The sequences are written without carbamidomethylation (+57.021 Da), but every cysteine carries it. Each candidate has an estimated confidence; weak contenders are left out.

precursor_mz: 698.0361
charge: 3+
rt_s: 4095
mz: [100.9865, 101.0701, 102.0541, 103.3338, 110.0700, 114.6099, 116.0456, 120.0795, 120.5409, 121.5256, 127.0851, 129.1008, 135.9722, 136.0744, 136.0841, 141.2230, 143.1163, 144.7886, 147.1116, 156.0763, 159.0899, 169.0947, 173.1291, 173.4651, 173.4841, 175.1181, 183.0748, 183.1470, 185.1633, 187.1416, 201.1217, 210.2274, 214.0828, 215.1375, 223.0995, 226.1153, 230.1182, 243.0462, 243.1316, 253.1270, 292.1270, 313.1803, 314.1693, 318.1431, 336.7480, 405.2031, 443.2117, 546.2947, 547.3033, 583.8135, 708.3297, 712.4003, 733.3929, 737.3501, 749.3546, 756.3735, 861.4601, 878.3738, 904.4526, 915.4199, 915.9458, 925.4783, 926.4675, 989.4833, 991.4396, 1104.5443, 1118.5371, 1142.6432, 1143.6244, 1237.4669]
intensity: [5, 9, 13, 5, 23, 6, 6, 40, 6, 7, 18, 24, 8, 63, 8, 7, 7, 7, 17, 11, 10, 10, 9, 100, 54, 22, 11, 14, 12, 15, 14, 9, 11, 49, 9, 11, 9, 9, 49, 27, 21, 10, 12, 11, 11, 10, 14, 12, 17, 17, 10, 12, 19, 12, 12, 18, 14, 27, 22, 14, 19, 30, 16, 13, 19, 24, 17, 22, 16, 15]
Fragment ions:
  147.11 y1+
  547.30 y5+
  861.46 y8+
  925.48 y18++
  243.13 b2+
  314.17 b3+
  443.21 b4+
  1118.54 b11+
  129.10 y1-H2O+
  215.14 a2+
  101.07 Imm-Q
  102.05 Imm-E
  110.07 Imm-H
Sequences that fit: {"LEAELGAHEPAIQSVLETGK": "90%"}
Calculated monoisotopic mass: 2091.0848 Da | Precursor mass error: +0.8 ppm | Matched intensity: 23% | Bonds covered: 7 of 19 | Stretches of unproven order: L1-E2, L5-A11, Q13-V15, L16-G19

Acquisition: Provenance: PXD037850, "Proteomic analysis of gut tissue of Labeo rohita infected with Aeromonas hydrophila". The sample comes from Labeo rohita. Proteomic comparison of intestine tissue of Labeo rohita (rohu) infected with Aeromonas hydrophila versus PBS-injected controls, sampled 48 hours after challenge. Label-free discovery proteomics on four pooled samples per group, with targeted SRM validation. Sample conditions: material: intestine tissue; treatment: vehicle (PBS injection); time: 48 hours post infection. Protein cleavage by trypsin. Data were collected with HCD fragmentation on Orbitrap Fusion.